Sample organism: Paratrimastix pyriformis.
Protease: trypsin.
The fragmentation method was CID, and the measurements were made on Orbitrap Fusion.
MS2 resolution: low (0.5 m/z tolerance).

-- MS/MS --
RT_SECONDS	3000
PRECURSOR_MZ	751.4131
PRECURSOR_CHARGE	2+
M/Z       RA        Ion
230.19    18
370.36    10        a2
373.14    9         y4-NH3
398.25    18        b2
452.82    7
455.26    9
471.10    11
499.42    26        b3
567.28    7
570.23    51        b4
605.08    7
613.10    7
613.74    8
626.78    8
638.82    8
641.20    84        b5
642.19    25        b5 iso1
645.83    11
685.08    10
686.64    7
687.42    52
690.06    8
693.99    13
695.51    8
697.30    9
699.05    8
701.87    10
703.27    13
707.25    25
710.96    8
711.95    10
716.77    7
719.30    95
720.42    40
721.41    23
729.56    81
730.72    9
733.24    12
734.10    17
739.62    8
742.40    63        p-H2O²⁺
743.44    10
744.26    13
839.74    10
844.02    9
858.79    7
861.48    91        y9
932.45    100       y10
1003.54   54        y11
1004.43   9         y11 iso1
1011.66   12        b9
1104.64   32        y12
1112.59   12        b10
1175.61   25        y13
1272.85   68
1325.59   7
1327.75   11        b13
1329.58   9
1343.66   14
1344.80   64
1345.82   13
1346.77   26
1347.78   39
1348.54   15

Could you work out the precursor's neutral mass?
1500.812 Da, calculated as (m/z − 1.00728) × 2.

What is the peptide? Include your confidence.
[TMT6plex]-PATAAPTTATTGGR (99%)

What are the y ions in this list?
y9, y10, y11, y12 and y13.